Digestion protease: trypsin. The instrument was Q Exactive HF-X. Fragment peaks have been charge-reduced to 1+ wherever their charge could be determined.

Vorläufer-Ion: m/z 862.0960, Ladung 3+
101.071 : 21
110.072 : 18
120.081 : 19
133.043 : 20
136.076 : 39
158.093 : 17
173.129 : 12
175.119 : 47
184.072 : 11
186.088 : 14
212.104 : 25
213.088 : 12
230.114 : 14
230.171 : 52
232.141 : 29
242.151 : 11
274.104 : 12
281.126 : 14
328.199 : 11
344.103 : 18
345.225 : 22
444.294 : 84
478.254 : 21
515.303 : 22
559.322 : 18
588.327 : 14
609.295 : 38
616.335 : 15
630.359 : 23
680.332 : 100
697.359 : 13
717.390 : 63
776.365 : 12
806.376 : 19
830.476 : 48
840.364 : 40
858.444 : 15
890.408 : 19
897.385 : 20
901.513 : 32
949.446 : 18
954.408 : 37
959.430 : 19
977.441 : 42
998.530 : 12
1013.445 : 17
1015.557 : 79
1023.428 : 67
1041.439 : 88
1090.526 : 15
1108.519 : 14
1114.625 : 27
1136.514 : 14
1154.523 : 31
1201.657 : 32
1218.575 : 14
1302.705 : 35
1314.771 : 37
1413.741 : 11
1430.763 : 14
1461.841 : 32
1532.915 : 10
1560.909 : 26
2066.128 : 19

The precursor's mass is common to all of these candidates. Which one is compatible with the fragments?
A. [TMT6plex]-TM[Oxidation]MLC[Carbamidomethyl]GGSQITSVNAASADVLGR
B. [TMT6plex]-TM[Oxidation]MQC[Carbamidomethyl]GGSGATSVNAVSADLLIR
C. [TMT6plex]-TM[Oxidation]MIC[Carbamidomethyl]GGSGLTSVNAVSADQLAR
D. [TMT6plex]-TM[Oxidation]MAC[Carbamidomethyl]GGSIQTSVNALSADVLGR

(D)

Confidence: strong
Peaks accounted for: immonium Q = 101.07 | immonium C(cam) = 133.04 | y1-NH3+ = 158.09 | y1+ = 175.12 | int NA = 186.09 | int QT-H2O = 212.10 | int QT = 230.11 | tag ion = 230.17 | y2+ = 232.14 | int IQ = 242.15 | int SAD = 274.10 | y3-NH3+ = 328.20 | y3+ = 345.23 | y4+ = 444.29 | b2+ = 478.25 | y5+ = 559.32 | b3+ = 609.30 | b4-CH4SO+ = 616.34 | y6+ = 630.36 | b4+ = 680.33 | y7+ = 717.39 | b5-CH4SO+ = 776.37 | y8+ = 830.48 | b5+ = 840.36 | b7-CH4SO+ = 890.41 | b6+ = 897.39 | y9+ = 901.51 | b7+ = 954.41 | b8-CH4SO+ = 977.44 | y10-NH3+ = 998.53 | a8+ = 1013.45 | y10+ = 1015.56 | b8-H2O+ = 1023.43 | b8+ = 1041.44 | b9-CH4SO+ = 1090.53 | y11+ = 1114.63 | b9-H2O+ = 1136.51 | b9+ = 1154.52 | y12+ = 1201.66 | y13+ = 1302.71 | y14-NH3+ = 1413.74 | y14+ = 1430.76